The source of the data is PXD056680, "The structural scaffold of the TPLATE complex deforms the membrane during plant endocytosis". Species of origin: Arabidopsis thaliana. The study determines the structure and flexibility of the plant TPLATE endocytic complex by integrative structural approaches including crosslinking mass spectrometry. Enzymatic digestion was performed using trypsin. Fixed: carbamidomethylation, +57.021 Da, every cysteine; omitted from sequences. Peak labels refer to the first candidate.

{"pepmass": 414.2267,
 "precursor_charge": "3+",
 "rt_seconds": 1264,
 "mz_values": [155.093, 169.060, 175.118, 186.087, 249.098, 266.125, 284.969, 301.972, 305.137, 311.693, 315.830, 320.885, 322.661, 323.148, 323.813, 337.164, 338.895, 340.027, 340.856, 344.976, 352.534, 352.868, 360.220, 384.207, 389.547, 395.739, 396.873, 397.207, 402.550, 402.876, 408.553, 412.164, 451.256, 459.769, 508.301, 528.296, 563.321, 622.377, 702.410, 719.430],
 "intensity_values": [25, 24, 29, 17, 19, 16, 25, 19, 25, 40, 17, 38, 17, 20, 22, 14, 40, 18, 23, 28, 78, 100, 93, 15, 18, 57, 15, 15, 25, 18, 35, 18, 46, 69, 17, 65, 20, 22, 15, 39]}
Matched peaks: y1+ 175.118 | y5+ 622.377 | y5++ 311.693 | y6+ 719.430 | y6++ 360.220 | y7++ 395.739 | y8++ 459.769 | y9++ 528.296 | y9+++ 352.534 | b2+ 186.087 | b3+ 323.148 | y4-NH3+ 508.301 | y6-NH3+ 702.410 | y8-NH3++ 451.256 | b2-NH3+ 169.060 | b3-H2O+ 305.137 | prec-NH3+++ 408.553 | int. QH 266.125 | int. HQA 337.164 | y9+++ iso1 352.868
Rank 1: GQHQAPPPRPR [99%]
PTMs: none
Elemental formula: C53H85N21O14
Calculated mass: 1239.6585 Da
Matched intensity: 65%
Backbone bonds with an ion: 6 of 10
Precursor neutral mass: 1239.658 Da